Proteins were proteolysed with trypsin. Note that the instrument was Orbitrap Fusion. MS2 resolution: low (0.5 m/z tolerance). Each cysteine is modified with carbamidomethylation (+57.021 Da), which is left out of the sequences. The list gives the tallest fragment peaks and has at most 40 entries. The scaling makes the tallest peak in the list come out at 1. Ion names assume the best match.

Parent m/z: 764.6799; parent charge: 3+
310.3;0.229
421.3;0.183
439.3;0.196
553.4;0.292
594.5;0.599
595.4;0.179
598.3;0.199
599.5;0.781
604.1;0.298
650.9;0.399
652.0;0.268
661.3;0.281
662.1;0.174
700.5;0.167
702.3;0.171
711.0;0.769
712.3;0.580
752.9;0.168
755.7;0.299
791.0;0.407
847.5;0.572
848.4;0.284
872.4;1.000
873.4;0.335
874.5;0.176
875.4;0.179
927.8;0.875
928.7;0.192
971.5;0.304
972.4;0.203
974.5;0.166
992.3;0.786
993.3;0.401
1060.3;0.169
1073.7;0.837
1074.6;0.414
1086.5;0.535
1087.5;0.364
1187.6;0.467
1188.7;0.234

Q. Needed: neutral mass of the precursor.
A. Take the m/z, subtract 1.00728, multiply what remains by 3, and you get 2291.018 Da.

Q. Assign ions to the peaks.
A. 872.4 (y6); 927.8 (b15^2); 1073.7 (b17^2); 992.3 (b16^2); 599.5 (y4 or b5); 711.0 (b12^2); 594.5 (y9^2); 712.3 (y5); 847.5 (y13^2 or b14^2); 1086.5 (y8); 1187.6 (y9); 791.0 (b13^2); 650.9 (y10^2); 1087.5 (y8 isotope); 873.4 (y6 isotope); 971.5 (y7); 604.1 (b10^2); 553.4 (b9^2); 661.3 (b11^2); 1188.7 (y9 isotope); 310.3 (y2); 972.4 (y7 isotope); 439.3 (y3); 421.3 (y3-18); 875.4 (b7-18); 700.5 (y11^2); 974.5 (b8-18)

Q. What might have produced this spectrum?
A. EKDPEMYVITDVCLCEYK
ID confidence: 99%
Close rivals: n/a

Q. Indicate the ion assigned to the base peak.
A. The identity of the m/z 872.4 peak is y6: the last 6 residues (CLCEYK), charge 1+.

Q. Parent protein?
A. Delta-aminolevulinic acid dehydratase (B2M23_11555, A0AAC9QUQ0), residues 103 to 120 (other genes whose proteins hold it: 1).

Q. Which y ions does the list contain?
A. y2, y3, y5, y6, y7, y8, y9, y10 and y11.

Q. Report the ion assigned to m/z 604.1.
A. m/z 604.1 is assigned as b10^2, that is, the first 10 residues (EKDPEMYVIT), charge 2+.